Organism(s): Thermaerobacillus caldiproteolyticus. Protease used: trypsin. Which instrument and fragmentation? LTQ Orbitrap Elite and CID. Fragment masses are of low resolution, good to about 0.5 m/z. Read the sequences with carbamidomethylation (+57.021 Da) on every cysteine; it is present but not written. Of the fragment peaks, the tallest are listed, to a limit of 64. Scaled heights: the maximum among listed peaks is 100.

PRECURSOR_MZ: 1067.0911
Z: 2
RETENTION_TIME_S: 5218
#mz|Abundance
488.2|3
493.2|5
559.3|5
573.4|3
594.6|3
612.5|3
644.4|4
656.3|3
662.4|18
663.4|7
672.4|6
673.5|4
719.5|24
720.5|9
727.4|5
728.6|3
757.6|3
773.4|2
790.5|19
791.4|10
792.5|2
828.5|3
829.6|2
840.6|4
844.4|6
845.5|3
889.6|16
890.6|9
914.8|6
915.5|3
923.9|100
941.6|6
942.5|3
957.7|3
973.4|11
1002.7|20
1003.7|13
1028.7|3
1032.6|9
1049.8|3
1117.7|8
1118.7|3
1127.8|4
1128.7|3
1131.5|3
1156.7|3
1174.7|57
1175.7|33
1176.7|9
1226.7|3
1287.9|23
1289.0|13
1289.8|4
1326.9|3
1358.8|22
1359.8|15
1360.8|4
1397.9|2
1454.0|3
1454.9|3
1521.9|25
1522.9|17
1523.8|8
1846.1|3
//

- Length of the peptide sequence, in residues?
  Residues: 21.

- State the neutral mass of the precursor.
  Neutral mass = 2 × (m/z − 1.00728) = 2132.168 Da.

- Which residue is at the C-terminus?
  Lysine (K).

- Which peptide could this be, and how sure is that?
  {"TSVPNIYAIGDIVAGPPLAHK": 0.99}

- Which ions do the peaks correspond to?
  923.9 y18++; 1174.7 y12; 1175.7 y12 13C; 1521.9 y15; 719.5 y7; 1287.9 y13; 1358.8 y14; 1002.7 y10; 790.5 y8; 662.4 y6; 1522.9 y15 13C; 889.6 y9; 1359.8 y14 13C; 1289.0 y13 13C; 1003.7 y10 13C; 973.4 y19++; 791.4 y8 13C; 890.6 y9 13C; 720.5 y7 13C; 1117.7 y11; 663.4 y6 13C; 941.6 b9-H2O; 1226.7 b12-H2O; 757.6 b7-H2O; 1131.5 b11; 828.5 b8-H2O; 1156.7 y12-H2O; 612.5 b6; 1118.7 y11 13C; 1454.9 b15-NH3; 1846.1 y18; 773.4 y8-NH3

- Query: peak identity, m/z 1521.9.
  Peak at m/z 1521.9, assigned y15: the last 15 residues (YAIGDIVAGPPLAHK), charge 1+.

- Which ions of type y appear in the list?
  y6, y7, y8, y9, y10, y11, y12, y13, y14, y15, y18 and y19.